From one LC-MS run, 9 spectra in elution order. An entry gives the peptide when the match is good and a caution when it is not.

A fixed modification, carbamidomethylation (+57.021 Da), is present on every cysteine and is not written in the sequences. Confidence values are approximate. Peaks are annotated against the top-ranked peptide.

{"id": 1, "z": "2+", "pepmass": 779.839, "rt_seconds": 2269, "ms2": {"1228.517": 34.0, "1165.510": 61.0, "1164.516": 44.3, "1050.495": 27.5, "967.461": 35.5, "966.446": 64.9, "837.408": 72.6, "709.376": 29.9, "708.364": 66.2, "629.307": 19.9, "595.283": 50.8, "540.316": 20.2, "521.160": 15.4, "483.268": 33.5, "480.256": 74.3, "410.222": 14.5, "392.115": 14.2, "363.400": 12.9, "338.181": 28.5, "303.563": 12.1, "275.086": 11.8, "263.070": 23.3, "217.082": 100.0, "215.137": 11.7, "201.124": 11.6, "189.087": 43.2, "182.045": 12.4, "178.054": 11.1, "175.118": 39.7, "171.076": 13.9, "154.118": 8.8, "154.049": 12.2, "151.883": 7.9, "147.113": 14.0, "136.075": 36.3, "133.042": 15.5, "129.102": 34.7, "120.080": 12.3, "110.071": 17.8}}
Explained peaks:
136.075	Imm-Y
175.118	y(1)
189.087	a(2)
217.082	b(2)
263.070	DM(+15.99) internal
338.181	y(2)
480.256	y(4)
595.283	y(5)
708.364	y(6)
837.408	y(7)
966.446	y(8)
1164.516	y(10)-CH4SO
1165.510	y(10)-CH4SO isotope
1228.517	y(10)
Candidates, best first:
1) SEIDM(+15.99)EEIDAAYR as its M+1 isotope - 0.99
Monoisotopic mass: 1556.6665 Da; Protein's organism: Elysia crispata

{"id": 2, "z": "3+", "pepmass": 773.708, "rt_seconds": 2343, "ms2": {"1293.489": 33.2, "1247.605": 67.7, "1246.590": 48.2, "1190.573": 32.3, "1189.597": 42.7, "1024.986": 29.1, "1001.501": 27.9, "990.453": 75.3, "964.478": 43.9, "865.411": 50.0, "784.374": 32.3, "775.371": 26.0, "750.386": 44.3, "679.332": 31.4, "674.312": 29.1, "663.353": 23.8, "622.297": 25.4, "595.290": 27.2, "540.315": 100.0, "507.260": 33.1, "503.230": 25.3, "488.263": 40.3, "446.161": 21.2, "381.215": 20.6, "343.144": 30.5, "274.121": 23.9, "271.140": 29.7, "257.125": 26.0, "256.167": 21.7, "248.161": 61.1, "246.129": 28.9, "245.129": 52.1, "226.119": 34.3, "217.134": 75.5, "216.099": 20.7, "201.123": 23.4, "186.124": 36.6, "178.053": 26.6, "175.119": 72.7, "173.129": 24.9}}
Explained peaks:
245.129	y(4)-H2O 2+
248.161	y(2)
271.140	b(3)
503.230	KDQM internal
507.260	y(4)
595.290	y(10) 2+
622.297	y(5)
679.332	y(12)-NH3 2+
750.386	y(6)
865.411	y(7)
964.478	y(8)
1024.986	y(18) 2+
1189.597	y(10)
1246.590	y(11)
Candidates, best first:
1) VGNPFTN(+0.98)VDQGPQVDKDQMTK - 0.55
2) VGNPFTNVDQGPQVDKDQMTK as its M+1 isotope - 0.15
3) VGNPFTNVDQGPQ(+0.98)VDKDQMTK - 0.10
4) VGNPFTNVDQ(+0.98)GPQVDKDQMTK - 0.10
Deamidation and a 13C precursor both add about 1 Da.
Protein's organism: Elysia crispata

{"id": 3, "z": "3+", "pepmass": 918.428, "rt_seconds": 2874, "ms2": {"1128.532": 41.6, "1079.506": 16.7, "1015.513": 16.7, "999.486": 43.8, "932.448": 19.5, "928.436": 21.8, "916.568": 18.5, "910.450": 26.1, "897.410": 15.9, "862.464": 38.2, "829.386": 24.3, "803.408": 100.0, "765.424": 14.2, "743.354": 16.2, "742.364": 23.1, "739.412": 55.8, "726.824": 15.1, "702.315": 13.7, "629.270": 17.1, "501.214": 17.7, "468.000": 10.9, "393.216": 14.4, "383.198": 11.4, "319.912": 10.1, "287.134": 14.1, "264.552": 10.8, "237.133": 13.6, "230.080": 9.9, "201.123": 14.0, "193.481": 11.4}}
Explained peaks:
201.123	LS internal
393.216	y(3)
501.214	b(4)
629.270	b(5)
739.412	y(7)-CH4SO
742.364	b(6)
803.408	y(7)
829.386	b(7)
910.450	b(8)-H2O
928.436	b(8)
932.448	y(8)
999.486	b(9)
1079.506	y(9)
1128.532	b(10)
Candidates, best first:
1) AYHEQLSVAEITTACFEPANQM(+15.99)VK - 0.70
2) AYHEQLSVAEVTNACFEPANQM(+15.99)VK as its M+1 isotope - 0.10
3) AYHEQLSVAEVTN(+0.98)ACFEPANQM(+15.99)VK - 0.05

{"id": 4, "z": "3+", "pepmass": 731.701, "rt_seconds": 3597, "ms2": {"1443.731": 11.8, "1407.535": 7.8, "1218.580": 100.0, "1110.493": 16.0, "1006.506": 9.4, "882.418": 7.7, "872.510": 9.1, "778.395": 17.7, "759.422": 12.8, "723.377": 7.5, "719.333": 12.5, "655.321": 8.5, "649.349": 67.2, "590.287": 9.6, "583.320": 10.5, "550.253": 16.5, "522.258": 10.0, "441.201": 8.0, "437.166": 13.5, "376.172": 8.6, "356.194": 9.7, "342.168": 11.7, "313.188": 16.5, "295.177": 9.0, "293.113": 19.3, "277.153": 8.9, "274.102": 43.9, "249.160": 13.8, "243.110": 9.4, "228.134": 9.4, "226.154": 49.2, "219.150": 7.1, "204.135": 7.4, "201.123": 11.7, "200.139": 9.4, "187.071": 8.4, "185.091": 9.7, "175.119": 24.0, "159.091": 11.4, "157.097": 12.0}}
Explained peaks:
157.097	SP-CO internal
175.119	y(1)
185.091	SP internal
187.071	GE internal
201.123	IS internal
226.154	PK internal
249.160	YL-CO internal
274.102	b(3)
277.153	YL internal
293.113	EY internal
295.177	SPK-H2O internal
313.188	SPK internal
376.172	PFM internal
437.166	b(4)
441.201	PDEV internal
522.258	a(5)
550.253	b(5)
649.349	y(5)
778.395	y(6)
1006.506	y(8)
1218.580	y(10)
1443.731	y(12)
Candidates, best first:
1) SGEYLISPKPDEVEPFMVR - 0.99
Monoisotopic mass: 2192.0824 Da; Specificity: one end was not made by the enzyme

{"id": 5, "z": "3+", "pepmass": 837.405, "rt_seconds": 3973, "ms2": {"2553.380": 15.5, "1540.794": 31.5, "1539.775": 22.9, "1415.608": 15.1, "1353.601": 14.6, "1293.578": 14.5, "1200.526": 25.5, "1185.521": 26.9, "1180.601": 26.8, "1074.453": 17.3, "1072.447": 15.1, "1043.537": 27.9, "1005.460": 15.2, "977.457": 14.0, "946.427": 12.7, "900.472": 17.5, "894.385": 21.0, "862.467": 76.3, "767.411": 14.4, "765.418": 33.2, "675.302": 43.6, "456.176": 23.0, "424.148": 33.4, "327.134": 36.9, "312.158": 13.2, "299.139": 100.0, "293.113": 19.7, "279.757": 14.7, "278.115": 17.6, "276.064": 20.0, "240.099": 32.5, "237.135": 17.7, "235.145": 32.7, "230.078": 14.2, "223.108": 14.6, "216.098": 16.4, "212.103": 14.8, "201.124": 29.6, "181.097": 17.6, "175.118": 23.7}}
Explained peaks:
299.139	a(2)
327.134	b(2)
456.176	b(3)
862.467	y(7)-H2O
1043.537	y(8)
1180.601	y(9)
1539.775	y(12)
Candidates, best first:
1) YYEVTNEAPYVHYLELYQSK as its M+1 isotope - 0.70
2) YYEVTN(+0.98)EAPYVHYLELYQSK - 0.20
Deamidation and a 13C precursor both add about 1 Da.
Protein's organism: Elysia crispata

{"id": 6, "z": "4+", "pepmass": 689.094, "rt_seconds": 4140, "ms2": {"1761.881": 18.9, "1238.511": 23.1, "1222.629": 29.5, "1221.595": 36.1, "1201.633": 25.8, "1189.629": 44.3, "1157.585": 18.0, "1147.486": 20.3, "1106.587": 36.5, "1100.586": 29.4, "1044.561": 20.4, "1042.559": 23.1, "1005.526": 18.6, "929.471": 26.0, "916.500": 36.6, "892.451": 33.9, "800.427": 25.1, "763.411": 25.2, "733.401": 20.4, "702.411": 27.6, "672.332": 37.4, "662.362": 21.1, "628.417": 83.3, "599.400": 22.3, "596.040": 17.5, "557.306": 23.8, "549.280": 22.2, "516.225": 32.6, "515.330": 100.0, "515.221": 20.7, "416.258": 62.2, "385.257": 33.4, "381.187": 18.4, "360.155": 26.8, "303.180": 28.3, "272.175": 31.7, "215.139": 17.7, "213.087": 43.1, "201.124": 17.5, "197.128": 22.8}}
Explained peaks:
272.175	y(2)
360.155	PDF internal
381.187	b(4)
385.257	y(3)
549.280	b(6)
557.306	y(5)
662.362	b(7)
672.332	y(6)
733.401	b(8)
800.427	y(7)
929.471	y(8)
1042.559	y(9)
1189.629	y(10)
Candidates, best first:
1) TAAHPALANDPDFIEFLEKDGDLPR as its M+1 isotope - 0.75
2) TAAHPALAN(+0.98)DPDFIEFLEKDGDLPR - 0.20
Deamidation and a 13C precursor both add about 1 Da.
Protein's organism: Elysia crispata

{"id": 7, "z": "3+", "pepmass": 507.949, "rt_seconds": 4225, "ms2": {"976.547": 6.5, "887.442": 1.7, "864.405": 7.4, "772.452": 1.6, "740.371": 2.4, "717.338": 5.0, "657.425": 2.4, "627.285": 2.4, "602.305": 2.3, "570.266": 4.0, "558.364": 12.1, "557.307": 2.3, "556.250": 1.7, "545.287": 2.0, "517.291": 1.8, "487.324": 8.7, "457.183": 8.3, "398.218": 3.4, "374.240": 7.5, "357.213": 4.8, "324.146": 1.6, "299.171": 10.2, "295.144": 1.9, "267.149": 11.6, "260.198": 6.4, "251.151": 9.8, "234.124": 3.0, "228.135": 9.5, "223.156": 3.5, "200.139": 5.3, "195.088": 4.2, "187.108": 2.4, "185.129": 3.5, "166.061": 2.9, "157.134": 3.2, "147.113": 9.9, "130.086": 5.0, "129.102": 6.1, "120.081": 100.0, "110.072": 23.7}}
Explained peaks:
110.072	Imm-H
120.081	Imm-F
129.102	y(1)-H2O
130.086	y(1)-NH3
147.113	y(1)
157.134	AL-CO internal
185.129	AL internal
195.088	HG internal
200.139	LN-CO internal
223.156	LH-CO internal
228.135	LN internal
251.151	LH internal
260.198	y(2)
267.149	a(2)
295.144	b(2)
299.171	ALN internal
357.213	y(3)-NH3
374.240	y(3)
398.218	FLH internal
457.183	HGFD internal
487.324	y(4)
517.291	a(4)
545.287	b(4)
557.307	y(10) 2+
558.364	y(5)
602.305	b(5)
657.425	y(6)
772.452	y(7)
864.405	b(7)
976.547	y(9)
Candidates, best first:
1) FFLHGFDVALNIK as its M+1 isotope - 0.99
Monoisotopic mass: 1519.8187 Da; Protein's organism: Elysia crispata

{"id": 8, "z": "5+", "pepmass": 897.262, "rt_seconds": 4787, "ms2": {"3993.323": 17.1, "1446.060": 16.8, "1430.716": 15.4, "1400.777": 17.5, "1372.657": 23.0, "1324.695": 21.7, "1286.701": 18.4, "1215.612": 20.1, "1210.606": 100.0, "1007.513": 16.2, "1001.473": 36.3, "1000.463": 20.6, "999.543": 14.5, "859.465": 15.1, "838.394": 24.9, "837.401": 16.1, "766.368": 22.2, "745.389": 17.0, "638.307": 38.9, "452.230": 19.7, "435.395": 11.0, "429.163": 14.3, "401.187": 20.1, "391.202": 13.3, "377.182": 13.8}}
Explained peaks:
391.202	YNL internal
452.230	y(3)
638.307	y(4)
766.368	y(5)
837.401	y(6)
1000.463	y(7)
1001.473	y(7) isotope
1210.606	y(9)
Candidates, best first:
1) ADAFLGSDYNLKHEGASLPVTILGIDETTKLPIYAQWNYR as its M+2 isotope - 0.45
2) ADAFLGSDYN(+0.98)LKHEGASLPVTILGIDETTKLPIYAQWNYR as its M+1 isotope - 0.15
Deamidation and a 13C precursor both add about 1 Da.

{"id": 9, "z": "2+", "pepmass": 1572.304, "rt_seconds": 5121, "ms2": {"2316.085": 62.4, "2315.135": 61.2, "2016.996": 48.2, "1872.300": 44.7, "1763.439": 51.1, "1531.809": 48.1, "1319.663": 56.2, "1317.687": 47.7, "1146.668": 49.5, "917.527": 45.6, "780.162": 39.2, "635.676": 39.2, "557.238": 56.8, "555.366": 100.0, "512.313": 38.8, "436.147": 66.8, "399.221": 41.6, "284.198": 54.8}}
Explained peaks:
284.198	b(3)
512.313	b(5)
555.366	y(5)
917.527	y(8)
1317.687	y(12)
2315.135	y(21)
Candidates, best first:
1) VLAIDVTDPMAEQINDVGDVETNFPGLLR as its M+2 isotope - 0.50
2) VLAIDVTDPMAEQIN(+0.98)DVGDVETNFPGLLR as its M+1 isotope - 0.10
Deamidation and a 13C precursor both add about 1 Da.

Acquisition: Organism of origin: Elysia crispata. The sample: material: mucus; time: adult. Peptides were produced with trypsin as the protease. Instrument: Q Exactive (fragmentation by HCD).